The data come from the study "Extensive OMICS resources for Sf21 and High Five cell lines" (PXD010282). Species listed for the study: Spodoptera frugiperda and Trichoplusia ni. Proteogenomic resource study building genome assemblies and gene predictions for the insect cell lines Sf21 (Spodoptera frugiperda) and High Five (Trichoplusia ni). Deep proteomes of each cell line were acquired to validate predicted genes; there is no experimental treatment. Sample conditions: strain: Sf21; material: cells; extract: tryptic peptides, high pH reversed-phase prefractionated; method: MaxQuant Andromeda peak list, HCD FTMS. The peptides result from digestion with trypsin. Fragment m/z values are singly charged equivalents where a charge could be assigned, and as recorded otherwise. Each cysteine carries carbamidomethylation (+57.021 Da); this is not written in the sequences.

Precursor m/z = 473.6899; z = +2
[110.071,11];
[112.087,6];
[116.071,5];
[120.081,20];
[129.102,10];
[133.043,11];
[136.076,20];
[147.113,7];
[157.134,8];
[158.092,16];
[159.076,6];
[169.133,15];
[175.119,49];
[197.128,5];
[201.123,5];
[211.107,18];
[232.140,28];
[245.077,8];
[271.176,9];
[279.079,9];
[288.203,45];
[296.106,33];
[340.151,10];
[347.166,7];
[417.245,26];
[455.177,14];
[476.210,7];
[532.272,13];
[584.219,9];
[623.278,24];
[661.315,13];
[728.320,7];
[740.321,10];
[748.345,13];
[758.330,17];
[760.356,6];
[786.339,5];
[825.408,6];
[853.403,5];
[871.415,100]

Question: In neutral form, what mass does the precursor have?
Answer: First m/z − 1.00728, then × 2: 945.365 Da.

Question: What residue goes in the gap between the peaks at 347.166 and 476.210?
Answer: A gap of 129.044 fits glutamate (E), residue mass 129.043.

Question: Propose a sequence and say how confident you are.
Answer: CYFEDGR (very high)

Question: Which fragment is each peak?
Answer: {"y1": 175.119, "a2": 296.106, "y2": 232.140, "y5": 623.278, "Imm-F": 120.081, "Imm-Y": 136.076, "y1-NH3": 158.092, "a1": 133.043, "y3": 347.166, "y4": 476.210, "Imm-R-NH3": 112.087, "y6": 786.339}

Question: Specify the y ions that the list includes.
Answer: y1, y2, y3, y4, y5 and y6.

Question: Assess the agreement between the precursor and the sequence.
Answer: With a calculated m/z of 473.6898, the error comes to +0.2 ppm.